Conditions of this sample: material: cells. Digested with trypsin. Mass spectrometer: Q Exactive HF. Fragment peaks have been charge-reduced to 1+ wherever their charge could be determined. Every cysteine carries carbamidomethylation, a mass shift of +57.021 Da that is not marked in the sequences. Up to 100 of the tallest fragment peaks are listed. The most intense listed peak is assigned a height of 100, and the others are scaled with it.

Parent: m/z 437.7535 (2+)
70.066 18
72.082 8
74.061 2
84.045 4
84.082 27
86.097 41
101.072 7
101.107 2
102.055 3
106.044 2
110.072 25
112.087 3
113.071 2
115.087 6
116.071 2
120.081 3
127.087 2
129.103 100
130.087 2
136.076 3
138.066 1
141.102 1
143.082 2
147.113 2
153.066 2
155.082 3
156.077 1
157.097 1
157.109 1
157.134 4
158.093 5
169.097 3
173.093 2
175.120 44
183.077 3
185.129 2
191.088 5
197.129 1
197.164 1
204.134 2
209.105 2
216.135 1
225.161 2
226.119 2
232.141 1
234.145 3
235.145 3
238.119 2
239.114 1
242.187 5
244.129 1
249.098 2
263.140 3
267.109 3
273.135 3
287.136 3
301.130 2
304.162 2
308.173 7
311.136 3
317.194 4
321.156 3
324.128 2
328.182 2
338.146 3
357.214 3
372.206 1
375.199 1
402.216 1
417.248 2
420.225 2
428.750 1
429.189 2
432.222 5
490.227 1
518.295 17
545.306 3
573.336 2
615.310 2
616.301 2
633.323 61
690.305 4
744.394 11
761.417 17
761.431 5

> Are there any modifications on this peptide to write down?
No, none.

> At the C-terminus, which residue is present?
Arginine (R).

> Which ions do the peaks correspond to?
74.06 imm(T); 84.05 imm(E-H2O); 84.08 imm(K-NH3); 86.10 imm(L/I); 101.11 imm(K); 102.06 imm(E); 112.09 imm(R-NH3); 157.11 y1-H2O; 158.09 y1-NH3; 175.12 y1; 225.16 b2-NH3; 242.19 b2; 287.14 y2-NH3; 304.16 y2; 357.21 b3; 372.21 y6-H2O 2+; 417.25 y3; 428.75 precursor-H2O 2+; 518.30 y4; 615.31 y5-H2O; 616.30 y5-NH3; 633.32 y5; 744.39 y6-NH3; 761.42 y6

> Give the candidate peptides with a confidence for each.
1. LKDTLER: 0.99

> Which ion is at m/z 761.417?
You are looking at y6 at m/z 761.417, which corresponds to the last 6 residues (KDTLER), charge 1+.

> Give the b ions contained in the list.
b2 and b3.

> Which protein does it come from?
Carboxyvinyl-carboxyphosphonate phosphorylmutase (bcpA1, A0ABY3YUX1), residues 186 to 192.

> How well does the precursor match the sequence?
Taking 437.7533 as the calculated m/z, the error equals +0.5 ppm.